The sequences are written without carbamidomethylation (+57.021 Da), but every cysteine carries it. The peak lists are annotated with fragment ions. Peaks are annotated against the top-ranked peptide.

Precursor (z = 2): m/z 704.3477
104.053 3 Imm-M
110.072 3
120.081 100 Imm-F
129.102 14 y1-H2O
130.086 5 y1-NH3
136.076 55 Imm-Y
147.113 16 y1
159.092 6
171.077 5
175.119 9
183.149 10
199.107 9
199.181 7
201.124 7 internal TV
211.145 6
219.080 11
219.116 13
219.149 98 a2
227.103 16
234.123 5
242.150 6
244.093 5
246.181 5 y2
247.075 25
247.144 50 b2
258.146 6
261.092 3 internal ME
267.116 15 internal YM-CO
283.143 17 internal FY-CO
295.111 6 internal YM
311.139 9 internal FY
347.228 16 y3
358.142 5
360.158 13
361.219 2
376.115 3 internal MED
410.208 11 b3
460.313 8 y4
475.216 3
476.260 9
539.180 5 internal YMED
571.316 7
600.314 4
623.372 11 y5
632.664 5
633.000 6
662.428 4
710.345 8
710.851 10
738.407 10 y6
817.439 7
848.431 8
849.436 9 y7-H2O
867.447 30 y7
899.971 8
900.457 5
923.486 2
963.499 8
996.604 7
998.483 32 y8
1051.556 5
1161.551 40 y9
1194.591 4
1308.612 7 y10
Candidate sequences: {"VFYMEDYLTVK": 0.99}
Modifications: none
Chemical formula: C67H98N12O19S
Theoretical neutral mass: 1406.6792 Da
Mass error: +1.2 ppm
Intensity explained: 68%
Backbone bonds with an ion: 10 of 10
Protein: Protein arginine N-methyltransferase 1 (PRMT1, Q99873)
Position in protein: 316-326
Neutral mass: 1406.681 Da

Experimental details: The sample was prepared from Homo sapiens. Sample details: run type: fraction series; strain: Hep3B; material: cells; health: hepatocellular carcinoma; method: Q Exactive, data-dependent LC-MS/MS; fraction: fraction 12. Fragmentation = HCD.